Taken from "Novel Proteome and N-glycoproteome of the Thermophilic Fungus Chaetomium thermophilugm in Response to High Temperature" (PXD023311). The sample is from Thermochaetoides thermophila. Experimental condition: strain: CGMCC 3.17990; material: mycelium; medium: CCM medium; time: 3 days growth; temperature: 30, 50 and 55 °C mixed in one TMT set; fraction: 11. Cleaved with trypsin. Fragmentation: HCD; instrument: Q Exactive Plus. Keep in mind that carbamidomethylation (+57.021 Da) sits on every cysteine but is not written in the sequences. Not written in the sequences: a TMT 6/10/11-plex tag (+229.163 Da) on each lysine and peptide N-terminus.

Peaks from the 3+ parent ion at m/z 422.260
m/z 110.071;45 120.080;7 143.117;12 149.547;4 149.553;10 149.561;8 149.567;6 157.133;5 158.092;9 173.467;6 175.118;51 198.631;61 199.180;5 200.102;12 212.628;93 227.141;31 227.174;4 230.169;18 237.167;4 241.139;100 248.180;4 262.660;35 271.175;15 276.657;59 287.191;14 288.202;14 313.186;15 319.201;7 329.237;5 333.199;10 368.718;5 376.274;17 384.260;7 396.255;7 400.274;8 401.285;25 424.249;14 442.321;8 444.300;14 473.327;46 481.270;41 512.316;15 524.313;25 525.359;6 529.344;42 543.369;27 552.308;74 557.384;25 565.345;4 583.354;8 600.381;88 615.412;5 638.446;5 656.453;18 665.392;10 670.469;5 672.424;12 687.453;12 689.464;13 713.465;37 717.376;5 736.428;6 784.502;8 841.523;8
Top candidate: GHGALAQLIR (confident, 99%)
Modifications: only the fixed ones | Calculated monoisotopic mass: 1263.7614 Da | Intensity explained: 67% | Backbone bonds with an ion: 9 of 9 | Protein match: Cation efflux protein transmembrane domain-containing protein (CTHT_0010240, G0S0J5) | Protein's organism: Chaetomium thermophilum | Stretches of unproven order: none
Peak labels: 175.118 = y1, 288.202 = y2, 401.285 = y3, 529.344 = y4, 600.381 = y5, 713.465 = y6, 784.502 = y7, 841.523 = y8, 287.191 = b1, 424.249 = b2, 212.628 = b2^2, 481.270 = b3, 241.139 = b3^2, 552.308 = b4, 276.657 = b4^2, 665.392 = b5, 333.199 = b5^2, 736.428 = b6, 368.718 = b6^2, 158.092 = y1-NH3, 271.175 = y2-NH3, 384.260 = y3-NH3, 512.316 = y4-NH3, 583.354 = y5-NH3, 396.255 = a2, 524.313 = a4, 199.180 = int. LI-CO, 200.102 = int. AQ, 227.174 = int. LI, 313.186 = int. LAQ, 110.071 = Imm-H, 230.169 = tag ion